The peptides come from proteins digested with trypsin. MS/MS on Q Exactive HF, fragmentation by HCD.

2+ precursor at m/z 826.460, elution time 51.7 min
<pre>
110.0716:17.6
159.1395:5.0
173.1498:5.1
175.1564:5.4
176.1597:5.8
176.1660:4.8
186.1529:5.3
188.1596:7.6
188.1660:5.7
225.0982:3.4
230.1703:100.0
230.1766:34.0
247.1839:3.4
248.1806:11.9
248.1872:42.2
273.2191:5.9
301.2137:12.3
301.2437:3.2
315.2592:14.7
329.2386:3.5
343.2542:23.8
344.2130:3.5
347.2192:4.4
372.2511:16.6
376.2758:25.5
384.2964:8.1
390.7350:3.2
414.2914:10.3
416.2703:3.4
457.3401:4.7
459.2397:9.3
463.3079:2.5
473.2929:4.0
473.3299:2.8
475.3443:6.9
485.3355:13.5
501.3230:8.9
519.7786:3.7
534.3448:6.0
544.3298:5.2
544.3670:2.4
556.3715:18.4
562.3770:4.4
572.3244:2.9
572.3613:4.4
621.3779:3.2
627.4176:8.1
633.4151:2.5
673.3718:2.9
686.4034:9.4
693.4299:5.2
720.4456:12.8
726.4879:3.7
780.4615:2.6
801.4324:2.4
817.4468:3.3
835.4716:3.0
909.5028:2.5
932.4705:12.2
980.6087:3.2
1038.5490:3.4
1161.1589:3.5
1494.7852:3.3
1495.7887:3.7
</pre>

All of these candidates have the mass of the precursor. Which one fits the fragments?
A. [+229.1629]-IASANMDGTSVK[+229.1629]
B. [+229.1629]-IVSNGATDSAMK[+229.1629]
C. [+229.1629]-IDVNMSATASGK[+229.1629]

Answer: A
For the b and y ions, the match counts are 12 for A, 2 for B and 2 for C.

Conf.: 99%
Fragment matches: {"y1": 376.2758, "y2": 475.3443, "y3": 562.3770, "y5": 720.4456, "y6": 835.4716, "b1": 343.2542, "b2": 414.2914, "b3": 501.3230, "b4": 572.3613, "b5": 686.4034, "b6": 817.4468, "b7": 932.4705, "y3-H2O": 544.3670, "a1": 315.2592, "a3": 473.3299, "cleaved tag": 230.1703}